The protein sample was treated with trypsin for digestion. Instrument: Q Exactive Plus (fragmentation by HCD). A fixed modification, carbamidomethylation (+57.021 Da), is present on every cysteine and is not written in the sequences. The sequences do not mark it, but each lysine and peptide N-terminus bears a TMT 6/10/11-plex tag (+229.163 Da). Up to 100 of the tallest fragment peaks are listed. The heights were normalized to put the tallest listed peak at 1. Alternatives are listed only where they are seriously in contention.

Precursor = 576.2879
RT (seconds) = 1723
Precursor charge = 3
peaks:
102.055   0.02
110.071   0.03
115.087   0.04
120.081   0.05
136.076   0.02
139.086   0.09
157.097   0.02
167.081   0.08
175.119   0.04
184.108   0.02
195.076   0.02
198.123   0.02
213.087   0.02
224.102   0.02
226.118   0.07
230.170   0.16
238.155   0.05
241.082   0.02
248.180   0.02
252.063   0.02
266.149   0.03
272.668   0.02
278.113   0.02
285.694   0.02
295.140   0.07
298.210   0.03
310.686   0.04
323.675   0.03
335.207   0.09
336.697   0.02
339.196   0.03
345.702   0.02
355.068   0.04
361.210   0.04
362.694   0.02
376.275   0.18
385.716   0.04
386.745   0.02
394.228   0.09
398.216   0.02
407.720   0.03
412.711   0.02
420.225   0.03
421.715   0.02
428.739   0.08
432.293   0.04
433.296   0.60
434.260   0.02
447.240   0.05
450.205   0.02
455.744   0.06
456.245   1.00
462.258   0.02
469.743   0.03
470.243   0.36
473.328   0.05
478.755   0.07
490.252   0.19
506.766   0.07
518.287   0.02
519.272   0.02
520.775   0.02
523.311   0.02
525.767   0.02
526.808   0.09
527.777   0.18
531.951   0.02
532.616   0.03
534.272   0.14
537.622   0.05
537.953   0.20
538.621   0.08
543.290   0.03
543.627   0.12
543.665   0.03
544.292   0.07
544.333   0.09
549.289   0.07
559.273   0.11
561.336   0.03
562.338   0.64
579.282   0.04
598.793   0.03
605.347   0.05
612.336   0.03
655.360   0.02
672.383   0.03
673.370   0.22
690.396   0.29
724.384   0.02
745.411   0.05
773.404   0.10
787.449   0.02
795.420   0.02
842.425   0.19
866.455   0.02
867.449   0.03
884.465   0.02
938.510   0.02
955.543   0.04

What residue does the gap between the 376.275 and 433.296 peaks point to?
Observed difference: 57.021. Matching residue: glycine (G). Residue mass: 57.021.

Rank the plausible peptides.
MESPVS[Phospho]PQEGK
Estimated confidence: 0.98

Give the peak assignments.
562.338 (y3) | 433.296 (y2) | 690.396 (y4) | 673.370 (y4-NH3) | 490.252 (b2) | 842.425 (b6-H3PO4) | 376.275 (y1) | 230.170 (cleaved tag) | 543.627 (prec-H3PO4+++) | 559.273 (b3-H2O) | 773.404 (b5) | 394.228 (y5++) | 544.333 (y3-H2O) | 428.739 (y6-H3PO4++) | 226.118 (internal PQ) | 549.289 (a3) | 745.411 (a5) | 385.716 (y5-NH3++) | 361.210 (b1) | 955.543 (y7-H3PO4) | 672.383 (y4-H2O) | 336.697 (y4-H2O++) | 787.449 (y5) | 272.668 (y3-H2O++) | 198.123 (internal PQ-CO) | 102.055 (immonium E) | 345.702 (y4++) | 462.258 (a2)

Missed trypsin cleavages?
The peptide contains none.